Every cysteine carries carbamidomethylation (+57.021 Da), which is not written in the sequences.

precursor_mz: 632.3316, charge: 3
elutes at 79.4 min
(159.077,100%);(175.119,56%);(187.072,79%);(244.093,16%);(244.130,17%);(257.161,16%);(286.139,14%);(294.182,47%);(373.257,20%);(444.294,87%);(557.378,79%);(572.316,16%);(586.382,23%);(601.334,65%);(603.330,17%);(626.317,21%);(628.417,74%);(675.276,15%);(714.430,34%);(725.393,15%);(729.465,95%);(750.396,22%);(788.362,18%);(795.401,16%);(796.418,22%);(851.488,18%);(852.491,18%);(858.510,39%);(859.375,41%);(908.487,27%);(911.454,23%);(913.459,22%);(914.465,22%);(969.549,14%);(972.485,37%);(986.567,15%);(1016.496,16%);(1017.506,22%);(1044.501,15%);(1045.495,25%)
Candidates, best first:
- RGELFFYMHQQVIAR - good, 90%
Mods: none
Molecular formula: C87H131N25O21S
Calculated mass: 1893.9672 Da
Error: +3.0 ppm
Backbone bonds with an ion: 6 of 14
Precursor neutral mass: 1893.973 Da
Labelled peaks:
y1	175.119
b5	603.330
y6	714.430
b6	750.396
y7	851.488
y7 isotope	852.491
b7	913.459
b7 isotope	914.465
b8	1044.501

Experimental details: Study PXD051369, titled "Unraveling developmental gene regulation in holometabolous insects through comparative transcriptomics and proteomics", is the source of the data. The biological source of the sample is Bombyx mori. The sample: material: whole animal; time: pupa, day 3 post-pupation; stage: pupa. The protease here was trypsin. Mass spectrometer: Orbitrap Exploris 480. Fragmentation method: HCD.